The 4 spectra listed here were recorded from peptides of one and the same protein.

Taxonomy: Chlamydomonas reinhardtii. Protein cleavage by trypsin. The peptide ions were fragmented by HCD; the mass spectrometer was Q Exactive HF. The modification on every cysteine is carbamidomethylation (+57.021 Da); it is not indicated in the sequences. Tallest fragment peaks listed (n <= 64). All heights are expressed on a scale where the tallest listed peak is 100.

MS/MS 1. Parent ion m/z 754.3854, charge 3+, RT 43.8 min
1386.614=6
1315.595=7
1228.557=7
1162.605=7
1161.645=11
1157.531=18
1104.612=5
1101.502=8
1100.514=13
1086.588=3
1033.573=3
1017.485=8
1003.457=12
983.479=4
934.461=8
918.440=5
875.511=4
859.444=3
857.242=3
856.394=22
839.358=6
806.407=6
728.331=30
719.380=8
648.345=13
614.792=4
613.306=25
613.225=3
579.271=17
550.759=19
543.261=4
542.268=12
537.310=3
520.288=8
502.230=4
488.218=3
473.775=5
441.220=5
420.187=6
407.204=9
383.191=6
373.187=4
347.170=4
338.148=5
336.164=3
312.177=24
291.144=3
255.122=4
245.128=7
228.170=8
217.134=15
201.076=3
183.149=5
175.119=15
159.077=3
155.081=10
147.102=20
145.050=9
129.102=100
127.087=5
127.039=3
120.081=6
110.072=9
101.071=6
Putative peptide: VKPTHALQASAGPFQDATEHR (0.95)
Explained peaks:
ion	m/z
y1	175.12
y2	312.18
y3	441.22
y4	542.27
y5	613.31
y6	728.33
y7	856.39
y8	1003.46
y8 2+	502.23
y9	1100.51
y9 2+	550.76
y10	1157.53
y10 2+	579.27
y11	1228.56
y11 2+	614.79
y12	1315.60
y13	1386.61
y17 2+	918.44
y19 2+	1017.49
b2	228.17
b8	875.51
b9 2+	473.78
b10	1033.57
b11	1104.61
b12	1161.65
y7-NH3	839.36
y7-NH3 2+	420.19
b11-H2O	1086.59
internal-GP-CO	127.09
internal-GP	155.08
internal-AS	159.08
internal-PF-CO	217.13
internal-PF	245.13
internal-PTH	336.16
internal-PFQ	373.19
internal-PTHA	407.20
internal-PTHAL	520.29
internal-PTHALQ	648.35
immonium Q	101.07
immonium H	110.07
immonium F	120.08

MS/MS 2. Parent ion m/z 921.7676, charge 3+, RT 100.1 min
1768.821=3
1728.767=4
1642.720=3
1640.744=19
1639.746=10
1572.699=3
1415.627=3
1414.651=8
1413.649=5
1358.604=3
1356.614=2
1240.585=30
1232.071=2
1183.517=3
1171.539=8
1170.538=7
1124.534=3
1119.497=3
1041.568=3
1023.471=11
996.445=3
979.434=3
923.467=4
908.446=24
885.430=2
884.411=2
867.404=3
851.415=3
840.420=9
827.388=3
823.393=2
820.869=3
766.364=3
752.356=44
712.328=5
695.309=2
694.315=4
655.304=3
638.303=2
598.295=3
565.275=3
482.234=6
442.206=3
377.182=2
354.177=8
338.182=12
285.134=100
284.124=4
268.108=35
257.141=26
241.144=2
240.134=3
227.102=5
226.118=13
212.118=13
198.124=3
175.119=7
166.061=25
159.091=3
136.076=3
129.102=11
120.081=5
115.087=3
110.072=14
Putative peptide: FHPQQQTEKPEGWFDGVPSTEYR (0.99)
Explained peaks:
ion	m/z
y1	175.12
y2	338.18
y5	655.30
y6	752.36
y7	851.42
y8	908.45
y9	1023.47
y10	1170.54
y11	1356.61
y12	1413.65
y14	1639.75
y15 2+	884.41
b2	285.13
b5	638.30
b6	766.36
b7	867.40
b8	996.45
b9	1124.53
b8-NH3	979.43
a2	257.14
internal-PQ-CO	198.12
internal-PQ	226.12
internal-PE	227.10
internal-PEG	284.12
internal-PQQ	354.18
internal-PQQQ	482.23
internal-PQQQTE	712.33
immonium H	110.07
immonium F	120.08
immonium Y	136.08
immonium W	159.09
y10 iso1	1171.54
y14 iso1	1640.74

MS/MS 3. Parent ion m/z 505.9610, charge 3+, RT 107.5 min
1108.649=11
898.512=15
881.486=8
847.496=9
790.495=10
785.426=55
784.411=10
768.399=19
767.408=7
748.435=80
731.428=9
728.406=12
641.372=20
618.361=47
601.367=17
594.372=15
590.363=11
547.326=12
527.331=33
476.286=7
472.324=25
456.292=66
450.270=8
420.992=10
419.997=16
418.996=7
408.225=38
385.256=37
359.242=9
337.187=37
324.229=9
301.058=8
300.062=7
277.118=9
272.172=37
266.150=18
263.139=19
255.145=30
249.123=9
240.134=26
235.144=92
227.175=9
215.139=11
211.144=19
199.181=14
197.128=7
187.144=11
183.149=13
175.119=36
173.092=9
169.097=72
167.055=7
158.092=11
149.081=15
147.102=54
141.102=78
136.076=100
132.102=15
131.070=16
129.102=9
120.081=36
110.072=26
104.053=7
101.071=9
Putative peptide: APPAAPLLGSNAALPR (0.99)
Explained peaks:
ion	m/z
y1	175.12
y2	272.17
y3	385.26
y4	456.29
y5	527.33
y6	641.37
y7	728.41
y8	785.43
y9	898.51
y11	1108.65
b2	169.10
b3	266.15
b4	337.19
b5	408.23
b7	618.36
y1-NH3	158.09
y2-NH3	255.15
y8-NH3	768.40
y9-NH3	881.49
a2	141.10
a7	590.36
internal-PL-CO	183.15
internal-LL-CO	199.18
internal-PL	211.14
internal-LL	227.18
internal-PAA	240.13
internal-PLL	324.23
internal-PAAPL	450.27
internal-PPAAPL	547.33

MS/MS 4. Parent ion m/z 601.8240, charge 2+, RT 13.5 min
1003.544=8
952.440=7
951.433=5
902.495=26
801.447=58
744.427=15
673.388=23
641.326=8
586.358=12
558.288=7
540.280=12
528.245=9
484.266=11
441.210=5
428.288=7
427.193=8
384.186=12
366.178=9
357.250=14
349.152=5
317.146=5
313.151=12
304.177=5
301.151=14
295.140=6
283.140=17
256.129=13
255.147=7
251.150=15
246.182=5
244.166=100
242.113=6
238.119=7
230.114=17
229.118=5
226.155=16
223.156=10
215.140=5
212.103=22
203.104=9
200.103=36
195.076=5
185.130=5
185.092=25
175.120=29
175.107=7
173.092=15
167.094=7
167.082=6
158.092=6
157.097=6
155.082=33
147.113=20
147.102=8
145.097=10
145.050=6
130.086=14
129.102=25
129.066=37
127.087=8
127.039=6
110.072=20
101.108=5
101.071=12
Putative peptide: AGATTGASGTALPK (0.99)
Explained peaks:
ion	m/z
y1	147.11
y2	244.17
y3	357.25
y4	428.29
y6	586.36
y7	673.39
y8	744.43
y9	801.45
y10	902.50
y11	1003.54
b2	129.07
b3	200.10
b4	301.15
y1-H2O	129.10
y1-NH3	130.09
y2-H2O	226.16
b4-H2O	283.14
b5-H2O	384.19
b6-H2O	441.21
a2	101.07
internal-AT-CO	145.10
internal-AT-H2O	155.08
internal-AT	173.09
internal-TT-CO	175.11
internal-TT-H2O	185.09
internal-AL	185.13
internal-TT	203.10
internal-GAT-H2O	212.10
internal-GAT	230.11
internal-TGAS	317.15
immonium K	101.11

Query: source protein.
Uncharacterized protein (CHLRE_06g278194v5, A8J907).

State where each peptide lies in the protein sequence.
APPAAPLLGSNAALPR (188-203), FHPQQQTEKPEGWFDGVPSTEYR (227-249), AGATTGASGTALPK (263-276), VKPTHALQASAGPFQDATEHR (333-353).

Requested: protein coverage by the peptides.
That is 74 of 457 residues, so 16%.